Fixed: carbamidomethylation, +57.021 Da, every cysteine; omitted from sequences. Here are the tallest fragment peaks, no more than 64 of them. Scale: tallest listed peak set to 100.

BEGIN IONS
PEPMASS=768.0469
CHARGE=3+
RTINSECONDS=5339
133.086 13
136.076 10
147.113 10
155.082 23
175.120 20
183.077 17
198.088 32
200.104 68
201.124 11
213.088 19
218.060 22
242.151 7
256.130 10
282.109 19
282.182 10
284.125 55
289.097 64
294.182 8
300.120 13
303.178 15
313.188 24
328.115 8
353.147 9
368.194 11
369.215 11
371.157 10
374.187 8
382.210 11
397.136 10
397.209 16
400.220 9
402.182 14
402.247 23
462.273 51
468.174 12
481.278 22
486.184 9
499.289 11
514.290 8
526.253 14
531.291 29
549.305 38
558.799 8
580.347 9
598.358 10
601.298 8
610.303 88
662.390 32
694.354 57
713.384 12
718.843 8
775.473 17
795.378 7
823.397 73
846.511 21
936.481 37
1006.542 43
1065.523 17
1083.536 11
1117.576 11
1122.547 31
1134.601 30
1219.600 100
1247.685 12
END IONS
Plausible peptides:
1. AQLSVVDPDSAPGEIEYEVQR	99%
Chemical formula: C99H156N26O37; Backbone bonds with an ion: 16 of 20; Organism: Homo sapiens; Observed mass: 2301.119 Da; Order not fixed by the main ion series: A1-Q2, P8-A11
Peak assignments: imm. Y 136.076 | PG internal 155.082 | y1 175.120 | b2-NH3 183.077 | b2 200.104 | LS internal 201.124 | DP internal 213.088 | QL internal 242.151 | SAP internal 256.130 | PDS-H2O internal 282.109 | PGE internal 284.125 | PDS internal 300.120 | y2 303.178 | b3 313.188 | DPD internal 328.115 | PDSA internal 371.157 | b4-H2O 382.210 | PGEI internal 397.209 | b4 400.220 | y3 402.247 | b5-H2O 481.278 | b5 499.289 | PGEIE internal 526.253 | y4 531.291 | b6-H2O 580.347 | b6 598.358 | y10-H2O 2+ 601.298 | y10 2+ 610.303 | y5 694.354 | b7 713.384 | y14 2+ 795.378 | y6 823.397 | y7 936.481 | y8 1065.523 | b11 1083.536 | y9 1122.547 | y10 1219.600

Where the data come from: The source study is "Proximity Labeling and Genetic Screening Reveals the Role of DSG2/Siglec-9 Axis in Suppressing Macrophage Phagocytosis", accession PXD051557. The sample was obtained from Homo sapiens. The sample: strain: A375 melanoma cell line; material: cells; extract: streptavidin enrichment of biotinylated proteins. Digestion was done with trypsin. Mass spectrometer Q Exactive, fragmentation HCD.